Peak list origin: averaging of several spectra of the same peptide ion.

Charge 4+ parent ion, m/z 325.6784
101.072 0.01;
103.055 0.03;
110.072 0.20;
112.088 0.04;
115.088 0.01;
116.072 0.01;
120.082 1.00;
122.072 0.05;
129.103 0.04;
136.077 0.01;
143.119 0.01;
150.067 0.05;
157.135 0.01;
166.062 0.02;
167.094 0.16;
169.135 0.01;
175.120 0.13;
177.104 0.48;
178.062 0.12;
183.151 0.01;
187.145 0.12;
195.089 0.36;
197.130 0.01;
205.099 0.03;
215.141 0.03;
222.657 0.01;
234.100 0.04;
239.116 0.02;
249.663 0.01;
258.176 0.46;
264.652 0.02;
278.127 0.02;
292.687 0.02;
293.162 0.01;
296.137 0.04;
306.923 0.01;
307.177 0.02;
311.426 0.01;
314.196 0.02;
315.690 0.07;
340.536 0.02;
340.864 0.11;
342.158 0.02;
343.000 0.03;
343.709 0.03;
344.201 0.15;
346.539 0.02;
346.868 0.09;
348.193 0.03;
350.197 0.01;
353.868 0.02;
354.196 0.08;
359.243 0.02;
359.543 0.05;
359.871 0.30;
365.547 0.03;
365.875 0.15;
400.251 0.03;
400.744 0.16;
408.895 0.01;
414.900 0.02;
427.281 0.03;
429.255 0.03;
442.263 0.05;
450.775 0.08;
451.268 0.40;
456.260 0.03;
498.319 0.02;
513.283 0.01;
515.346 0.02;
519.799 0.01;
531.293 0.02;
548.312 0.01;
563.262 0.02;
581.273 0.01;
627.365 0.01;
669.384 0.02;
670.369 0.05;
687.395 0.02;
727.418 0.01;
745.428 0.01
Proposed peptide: GFGHTLGN[Deamidated]ALRR
Confidence in the match: 99%
Could also be: none found
Modified residues: deamidation on N8
Bonds covered: 10 of 11
From protein: DNA-directed RNA polymerase subunit alpha (rpoA, P0A7Z4)
Position in protein: 34-45
Peaks accounted for: 120.082 = Imm-F | 177.104 = a2 | 258.176 = y4^2 | 451.268 = y8^2 | 195.089 = int(GH) | 110.072 = Imm-H | 400.744 = y7^2 | 167.094 = int(GH-CO) | 344.201 = y6^2 | 365.875 = y10^3 | 175.120 = y1 | 187.145 = int(TL-CO) | 346.868 = y9^3 | 315.690 = y5^2 | 442.263 = y8-H2O^2 | 670.369 = y6-NH3 | 296.137 = int(GHT) | 112.088 = Imm-R-NH3 | 427.281 = y3-NH3 | 456.260 = int(N[Deamidated]ALR) | 205.099 = b2 | 215.141 = int(TL) | 314.196 = y2-NH3 | 278.127 = int(GHT-H2O) | 307.177 = y5-NH3^2 | 498.319 = y4-NH3 | 687.395 = y6 | 414.900 = y11^3 | 515.346 = y4 | 239.116 = int(HT) | 342.158 = int(FGH) | 249.663 = y4-NH3^2 | 548.312 = y10^2 | 197.130 = int(TL-H2O) | 311.426 = y11^4 | 222.657 = y3^2 | 519.799 = y9^2

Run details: The origin of the sample is Escherichia coli. The data were collected using HCD fragmentation.